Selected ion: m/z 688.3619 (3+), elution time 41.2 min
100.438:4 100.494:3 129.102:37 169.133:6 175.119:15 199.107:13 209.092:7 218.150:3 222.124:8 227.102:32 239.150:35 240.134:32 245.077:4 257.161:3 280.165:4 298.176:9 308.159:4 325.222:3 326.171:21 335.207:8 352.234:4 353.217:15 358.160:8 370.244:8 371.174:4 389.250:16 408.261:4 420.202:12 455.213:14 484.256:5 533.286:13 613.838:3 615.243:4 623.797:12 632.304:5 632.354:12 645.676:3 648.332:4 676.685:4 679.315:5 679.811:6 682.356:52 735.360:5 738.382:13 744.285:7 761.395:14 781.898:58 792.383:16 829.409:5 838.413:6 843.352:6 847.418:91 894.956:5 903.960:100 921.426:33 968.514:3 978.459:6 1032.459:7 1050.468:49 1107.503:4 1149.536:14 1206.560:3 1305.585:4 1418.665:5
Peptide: QKIMSVIREWGSGSDTLR
Estimated probability: 0.99
Next best: -
Formula: C88H147N27O28S
Precursor error: +0.4 ppm
Explained intensity: 56%
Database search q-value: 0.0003
Source protein: Sarcoplasmic/endoplasmic reticulum calcium ATPase 2 (ATP2A2, P16615)
Position in protein: 542-559
Residues the ladder does not order: V6-I7, G13-D15, T16-L17
Matched peaks:
100.438 4 ?
100.494 3 ?
129.102 37 ?
169.133 6 ?
175.119 15 y1
199.107 13 ?
209.092 7 ?
218.150 3 ?
222.124 8 ?
227.102 32 ?
239.150 35 b2-18
240.134 32 b2-17
245.077 4 ?
257.161 3 b2
280.165 4 ?
298.176 9 ?
308.159 4 ?
325.222 3 ?
326.171 21 ?
335.207 8 ?
352.234 4 b3-18
353.217 15 b3-17
358.160 8 ?
370.244 8 b3
371.174 4 ?
389.250 16 y3
408.261 4 ?
420.202 12 ?
455.213 14 ?
484.256 5 b4-17
533.286 13 ?
613.838 3 ?
615.243 4 ?
623.797 12 y11-17^2
632.304 5 y11^2
632.354 12 ?
645.676 3 y17^3
648.332 4 y6
676.685 4 ?
679.315 5 ?
679.811 6 ?
682.356 52 p-18^3
735.360 5 y7
738.382 13 y13^2
744.285 7 ?
761.395 14 ?
781.898 58 y14^2
792.383 16 y8
829.409 5 b15-17^2
838.413 6 y15-18^2
843.352 6 ?
847.418 91 y15^2
894.956 5 y16-18^2
903.960 100 y16^2
921.426 33 ?
968.514 3 ?
978.459 6 y9
1032.459 7 ?
1050.468 49 ?
1107.503 4 y10
1149.536 14 ?
1206.560 3 ?
1305.585 4 ?
1418.665 5 ?

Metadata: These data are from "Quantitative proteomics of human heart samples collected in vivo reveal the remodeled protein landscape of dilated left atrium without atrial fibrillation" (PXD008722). Sample species: Homo sapiens. The sample: material: right atrium biopsy; clinical group: mitral valve regurgitation; fraction: 5. The protein sample was treated with trypsin for digestion. Run on Q Exactive, fragmented with HCD.